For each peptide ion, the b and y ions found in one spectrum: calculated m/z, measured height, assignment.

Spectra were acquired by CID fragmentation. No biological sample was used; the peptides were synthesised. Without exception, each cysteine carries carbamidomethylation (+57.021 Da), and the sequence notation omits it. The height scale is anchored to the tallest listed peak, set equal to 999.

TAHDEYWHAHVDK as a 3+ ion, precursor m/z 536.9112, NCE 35
173.09 38 b2
181.11 10 y3^2
213.09 1 b4^2
262.14 65 y2
277.61 1 b5^2
285.16 6 y5^2
310.15 82 b3
353.69 131 y6^2
359.15 3 b6^2
361.21 53 y3
425.18 79 b4
446.72 35 y7^2
452.19 24 b7^2
498.27 174 y4
520.71 191 b8^2
528.26 108 y8^2
554.22 59 b5
556.23 71 b9^2
569.30 275 y5
592.78 81 y9^2
624.76 168 b10^2
650.29 582 y10^2
674.30 118 b11^2
706.36 139 y6
717.28 91 b6
718.82 999 y11^2
731.81 925 b12^2
754.34 39 y12^2
892.44 26 y7
903.36 75 b7
1040.42 15 b8
1055.51 9 y8
1111.46 24 b9
1184.55 13 y9
1248.52 1 b10
1299.58 4 y10

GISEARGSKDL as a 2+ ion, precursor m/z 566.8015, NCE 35
171.11 30 b2
247.13 64 y2
258.14 29 b3
338.19 1 y6^2
373.71 31 y7^2
375.22 40 y3
387.19 12 b4
438.23 34 y8^2
443.74 55 b9^2
458.22 6 b5
462.26 10 y4
481.75 510 y9^2
501.25 999 b10^2
519.28 48 y5
538.29 25 y10^2
614.33 74 b6
671.35 19 b7
675.38 51 y6
746.42 142 y7
758.38 116 b8
875.46 52 y8
886.47 181 b9
962.49 248 y9
1001.50 3 b10

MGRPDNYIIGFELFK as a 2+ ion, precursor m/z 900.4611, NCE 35
294.18 143 y2
345.17 134 b3
407.27 216 y3
417.68 8 b7^2
427.24 13 y7^2
442.22 22 b4
474.22 35 b8^2
530.77 22 b9^2
536.31 150 y4
557.25 663 b5
559.28 102 b10^2
565.32 22 y9^2
622.34 50 y10^2
632.81 87 b11^2
671.29 141 b6
679.85 135 y11^2
683.38 197 y5
697.33 371 b12^2
728.38 62 y12^2
740.40 570 y6
753.87 159 b13^2
806.43 131 y13^2
827.41 116 b14^2
834.36 250 b7
834.94 132 y14^2
853.48 430 y7
947.44 644 b8
966.57 137 y8
1060.52 999 b9
1117.55 243 b10
1129.63 111 y9
1243.67 700 y10
1264.61 339 b11
1358.70 58 y11
1393.66 776 b12
1455.75 323 y12
1506.74 670 b13
1653.81 325 b14

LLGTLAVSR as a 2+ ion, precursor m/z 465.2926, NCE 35
175.12 11 y1
227.18 276 b2
262.15 69 y2
273.17 2 y5^2
284.20 31 b3
323.70 1 y6^2
352.21 8 y7^2
361.22 108 y3
385.24 85 b4
408.75 24 y8^2
432.26 249 y4
498.33 104 b5
545.34 185 y5
569.37 48 b6
646.39 53 y6
668.43 37 b7
703.41 999 y7
755.47 10 b8
816.49 43 y8

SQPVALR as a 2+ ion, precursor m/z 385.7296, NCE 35
175.12 5 y1
216.10 607 b2
278.18 181 y5^2
288.20 3 y2
313.15 5 b3
342.21 2 y6^2
359.24 16 y3
412.22 8 b4
458.31 9 y4
483.26 2 b5
555.36 999 y5
596.34 3 b6

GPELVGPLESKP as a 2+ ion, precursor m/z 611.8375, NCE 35
244.17 42 y2
284.12 81 b3
331.20 70 y3
364.20 1 y7^2
397.21 168 b4
413.74 2 y8^2
460.24 67 y4
470.28 4 y9^2
496.28 618 b5
534.80 5 y10^2
553.30 175 b6
554.31 52 b11^2
573.32 4 y5
583.33 11 y11^2
650.35 3 b7
670.38 213 y6
727.40 999 y7
763.43 87 b8
826.47 318 y8
892.48 166 b9
939.55 87 y9
979.51 131 b10
1068.59 15 y10
1107.60 399 b11